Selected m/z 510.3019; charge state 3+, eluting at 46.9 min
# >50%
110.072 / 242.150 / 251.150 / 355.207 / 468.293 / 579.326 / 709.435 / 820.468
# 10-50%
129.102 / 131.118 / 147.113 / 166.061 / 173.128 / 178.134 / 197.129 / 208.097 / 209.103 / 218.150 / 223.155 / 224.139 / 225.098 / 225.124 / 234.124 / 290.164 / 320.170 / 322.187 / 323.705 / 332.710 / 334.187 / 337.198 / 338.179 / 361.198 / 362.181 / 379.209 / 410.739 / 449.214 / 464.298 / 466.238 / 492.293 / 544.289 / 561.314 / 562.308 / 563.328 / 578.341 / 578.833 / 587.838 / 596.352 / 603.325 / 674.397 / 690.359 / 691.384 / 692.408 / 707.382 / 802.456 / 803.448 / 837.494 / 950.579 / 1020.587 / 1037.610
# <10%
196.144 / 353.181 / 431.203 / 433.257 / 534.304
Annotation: 147.11 (y1), 218.15 (y2), 355.21 (y3), 468.29 (y4), 596.35 (y5), 709.44 (y6), 837.49 (y7), 950.58 (y8), 1037.61 (y9), 587.84 (y10^2+), 242.15 (b2), 492.29 (b4), 579.33 (b5), 290.16 (b5^2+), 692.41 (b6), 820.47 (b7), 410.74 (b7^2+), 129.10 (y1-H2O), 337.20 (y3-H2O), 338.18 (y3-NH3), 1020.59 (y9-NH3), 578.83 (y10-H2O^2+), 224.14 (b2-H2O), 225.12 (b2-NH3), 561.31 (b5-H2O), 674.40 (b6-H2O), 802.46 (b7-H2O), 803.45 (b7-NH3), 464.30 (a4), 209.10 (int(HA)), 223.16 (int(LH-CO)), 225.10 (int(HS)), 251.15 (int(LH)), 322.19 (int(LHA)), 379.21 (int(QLH)), 466.24 (int(QLHS)), 110.07 (immonium H)
Candidate peptides:
#1 LQLHSIQLQLHAK	very strong, 99%
Precursor error: -3.1 ppm; Matched intensity: 73%; Source protein: Golgi-associated PDZ and coiled-coil motif-containing protein (GOPC, Q9HD26); Residues: 124-136; Observed mass: 1527.884 Da

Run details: Sample from Homo sapiens. The data were collected using HCD fragmentation.